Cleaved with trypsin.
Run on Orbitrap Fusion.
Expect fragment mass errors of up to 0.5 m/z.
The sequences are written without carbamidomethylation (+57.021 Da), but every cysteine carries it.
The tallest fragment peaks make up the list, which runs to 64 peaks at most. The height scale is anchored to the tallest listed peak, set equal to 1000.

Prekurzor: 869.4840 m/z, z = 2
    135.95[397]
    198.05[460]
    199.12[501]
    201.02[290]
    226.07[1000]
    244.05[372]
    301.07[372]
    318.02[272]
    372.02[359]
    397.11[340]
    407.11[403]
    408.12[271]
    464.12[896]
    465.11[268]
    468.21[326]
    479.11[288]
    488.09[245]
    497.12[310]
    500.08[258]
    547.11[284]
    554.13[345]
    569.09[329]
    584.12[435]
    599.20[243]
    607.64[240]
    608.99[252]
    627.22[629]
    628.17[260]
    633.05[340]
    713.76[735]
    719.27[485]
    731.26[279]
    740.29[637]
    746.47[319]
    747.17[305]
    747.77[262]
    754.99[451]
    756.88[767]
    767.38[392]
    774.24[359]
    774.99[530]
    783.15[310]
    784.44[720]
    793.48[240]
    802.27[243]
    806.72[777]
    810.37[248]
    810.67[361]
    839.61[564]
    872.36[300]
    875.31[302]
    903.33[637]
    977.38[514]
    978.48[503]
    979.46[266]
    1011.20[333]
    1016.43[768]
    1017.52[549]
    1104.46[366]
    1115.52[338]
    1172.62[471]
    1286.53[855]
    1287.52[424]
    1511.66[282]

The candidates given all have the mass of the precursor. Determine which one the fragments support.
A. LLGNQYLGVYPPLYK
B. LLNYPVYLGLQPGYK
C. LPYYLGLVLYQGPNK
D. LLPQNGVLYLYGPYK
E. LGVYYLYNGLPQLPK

It is D, LLPQNGVLYLYGPYK. Matched ions (b and y): 3 for A, 5 for B, 0 for C, 11 for D and 3 for E.

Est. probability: 99%
Assigned peaks: 135.95 = imm(Y), 199.12 = a2, 407.11 = y3, 464.12 = y4, 465.11 = y4+i, 627.22 = y5, 628.17 = y5+i, 740.29 = y6, 903.33 = y7, 1016.43 = y8, 1017.52 = y8+i, 1115.52 = y9, 1172.62 = y10, 1286.53 = y11, 1287.52 = y11+i, 1511.66 = y13